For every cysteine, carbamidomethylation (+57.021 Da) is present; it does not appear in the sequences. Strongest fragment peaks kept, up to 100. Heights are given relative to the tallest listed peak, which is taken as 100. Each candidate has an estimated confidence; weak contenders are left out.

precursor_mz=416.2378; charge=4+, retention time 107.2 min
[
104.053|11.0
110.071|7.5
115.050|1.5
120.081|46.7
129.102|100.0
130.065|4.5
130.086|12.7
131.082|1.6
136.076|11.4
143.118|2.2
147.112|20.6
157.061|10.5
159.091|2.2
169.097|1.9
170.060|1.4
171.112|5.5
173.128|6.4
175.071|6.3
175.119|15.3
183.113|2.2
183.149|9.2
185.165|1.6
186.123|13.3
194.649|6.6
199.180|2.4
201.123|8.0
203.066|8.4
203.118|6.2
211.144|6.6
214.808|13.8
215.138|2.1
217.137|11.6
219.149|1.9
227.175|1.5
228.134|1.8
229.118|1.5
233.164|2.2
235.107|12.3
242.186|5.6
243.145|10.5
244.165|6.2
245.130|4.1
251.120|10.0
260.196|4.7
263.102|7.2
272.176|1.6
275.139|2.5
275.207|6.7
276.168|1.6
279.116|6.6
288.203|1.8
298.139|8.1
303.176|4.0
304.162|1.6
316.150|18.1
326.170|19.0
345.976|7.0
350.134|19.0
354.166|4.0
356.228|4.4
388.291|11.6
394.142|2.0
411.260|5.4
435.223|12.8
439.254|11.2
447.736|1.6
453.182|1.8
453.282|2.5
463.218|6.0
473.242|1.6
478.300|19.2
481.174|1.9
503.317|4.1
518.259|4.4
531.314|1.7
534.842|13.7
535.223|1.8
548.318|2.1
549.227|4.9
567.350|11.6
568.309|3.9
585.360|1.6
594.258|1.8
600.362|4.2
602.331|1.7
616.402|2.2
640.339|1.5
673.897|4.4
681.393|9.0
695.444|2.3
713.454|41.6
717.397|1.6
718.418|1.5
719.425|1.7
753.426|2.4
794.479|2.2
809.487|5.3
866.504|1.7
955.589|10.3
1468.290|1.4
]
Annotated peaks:
  147.112 y(1)
  275.207 y(2)
  388.291 y(3)
  194.649 y(3)^2
  503.317 y(4)
  616.402 y(5)
  713.454 y(6)
  955.589 y(9)
  478.300 y(9)^2
  534.842 y(10)^2
  600.362 y(11)^2
  673.897 y(12)^2
  201.123 b(2)
  316.150 b(3)
  463.218 b(4)
  594.258 b(5)
  129.102 y(1)-H2O
  130.086 y(1)-NH3
  695.444 y(6)-H2O
  183.113 b(2)-H2O
  298.139 b(3)-H2O
  173.128 a(2)
  435.223 a(4)
  228.134 int IGG
  243.145 int GGK
  326.170 int PID
  350.134 int SDF
  356.228 int IGGK
  394.142 int DFM
  439.254 int PIDL
  481.174 int SDFM
  567.350 int PIDLK
  104.053 immonium M
  120.081 immonium F
Call: ISDFMIGGKPIDLKK (0.99)
PTMs: none
Elemental formula: C76H128N18O21S
Precursor mass error: -0.1 ppm
Order not fixed by the main ion series: I1-S2, G7-K9

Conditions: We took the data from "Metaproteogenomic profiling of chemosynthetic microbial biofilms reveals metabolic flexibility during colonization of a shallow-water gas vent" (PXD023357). Sample details: organism: microbial mat metagenome (Epsilon- and Gammaproteobacteria); material: filamentous microbial biofilm; setting: shallow-water marine gas vent, about 3 m depth; extract: total protein, Laemmli buffer and urea, in-gel trypsin digest; method: label-free nanoLC-MS/MS, C18, Q Exactive HF, data-dependent acquisition. Digestion of the proteins employed trypsin.